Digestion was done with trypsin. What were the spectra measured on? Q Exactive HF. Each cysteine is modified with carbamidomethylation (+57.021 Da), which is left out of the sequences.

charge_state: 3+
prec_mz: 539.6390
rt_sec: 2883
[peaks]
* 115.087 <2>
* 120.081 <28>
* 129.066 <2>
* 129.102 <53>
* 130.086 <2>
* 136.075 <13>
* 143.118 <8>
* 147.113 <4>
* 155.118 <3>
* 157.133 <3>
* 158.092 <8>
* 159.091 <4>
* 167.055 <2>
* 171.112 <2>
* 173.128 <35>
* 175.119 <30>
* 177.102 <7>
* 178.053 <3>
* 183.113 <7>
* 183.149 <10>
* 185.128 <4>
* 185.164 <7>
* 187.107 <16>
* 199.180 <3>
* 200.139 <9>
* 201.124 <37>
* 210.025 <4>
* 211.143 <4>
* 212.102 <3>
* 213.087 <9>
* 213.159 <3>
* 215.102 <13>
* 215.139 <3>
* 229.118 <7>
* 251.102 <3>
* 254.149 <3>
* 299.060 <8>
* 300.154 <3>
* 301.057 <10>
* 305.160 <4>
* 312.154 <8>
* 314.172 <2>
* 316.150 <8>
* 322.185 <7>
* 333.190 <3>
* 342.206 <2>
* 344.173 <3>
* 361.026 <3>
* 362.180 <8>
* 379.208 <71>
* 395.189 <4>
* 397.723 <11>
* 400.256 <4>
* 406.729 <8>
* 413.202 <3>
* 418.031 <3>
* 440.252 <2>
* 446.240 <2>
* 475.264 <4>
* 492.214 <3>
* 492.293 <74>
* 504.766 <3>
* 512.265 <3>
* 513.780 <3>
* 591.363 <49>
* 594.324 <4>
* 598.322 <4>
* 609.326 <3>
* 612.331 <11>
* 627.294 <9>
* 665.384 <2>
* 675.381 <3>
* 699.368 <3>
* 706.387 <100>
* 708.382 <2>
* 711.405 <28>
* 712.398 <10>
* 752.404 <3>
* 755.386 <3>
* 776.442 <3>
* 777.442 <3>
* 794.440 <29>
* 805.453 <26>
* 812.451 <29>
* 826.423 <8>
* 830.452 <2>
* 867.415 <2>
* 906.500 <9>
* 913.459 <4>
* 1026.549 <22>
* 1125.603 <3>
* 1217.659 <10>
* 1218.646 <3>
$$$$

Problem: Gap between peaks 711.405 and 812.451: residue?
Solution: The two peaks differ by 101.046; this matches threonine (T), residue mass 101.048.

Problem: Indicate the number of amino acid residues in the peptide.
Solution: Its length is 15 residues.

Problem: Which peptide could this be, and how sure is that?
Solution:
* LSAKPDVTVDVIGFR | 99%

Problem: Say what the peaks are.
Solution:
m/z 706.387: y6+
m/z 492.293: y4+
m/z 379.208: y3+
m/z 591.363: y5+
m/z 201.124: b2+
m/z 173.128: a2+
m/z 175.119: y1+
m/z 812.451: b8+
m/z 794.440: b8-H2O+
m/z 711.405: b7+
m/z 120.081: imm(F)
m/z 805.453: y7+
m/z 1026.549: b10+
m/z 187.107: int(DV-CO)
m/z 215.102: int(DV)
m/z 397.723: b8-H2O++
m/z 612.331: b6+
m/z 1217.659: y11+
m/z 906.500: y8+
m/z 627.294: int(PDVTVD)
m/z 200.139: int(AK)
m/z 213.087: int(PD)
m/z 143.118: int(IG-CO)
m/z 406.729: b8++
m/z 362.180: y3-NH3+
m/z 312.154: int(PDV)
m/z 158.092: y1-NH3+
m/z 316.150: int(DVT)
m/z 322.185: y2+
m/z 183.113: b2-H2O+
m/z 185.164: int(VI-CO)
m/z 475.264: y4-NH3+
m/z 400.256: b4+
m/z 305.160: y2-NH3+
m/z 594.324: b6-H2O+
m/z 513.780: b10++
m/z 609.326: y11++
m/z 254.149: b3-H2O+
m/z 752.404: y14++
m/z 213.159: int(VI)
m/z 1125.603: b11+
m/z 413.202: int(PDVT)
m/z 504.766: b10-H2O++
m/z 314.172: int(VDV)
m/z 171.112: int(IG)
m/z 440.252: int(KPDV)

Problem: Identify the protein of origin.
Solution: Cytochrome c oxidase subunit 2 (cyoA, Q0RFI0), residues 114 to 128.

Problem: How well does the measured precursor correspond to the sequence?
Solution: m/z calculated: 539.6384. Resulting error: +1.1 ppm.

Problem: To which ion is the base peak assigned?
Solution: The ion at m/z 706.387 is y6+, corresponding to the last 6 residues (DVIGFR), charge 1+.

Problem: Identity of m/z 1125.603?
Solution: The ion b11+ gives the peak at m/z 1125.603; it corresponds to the first 11 residues (LSAKPDVTVDV), charge 1+.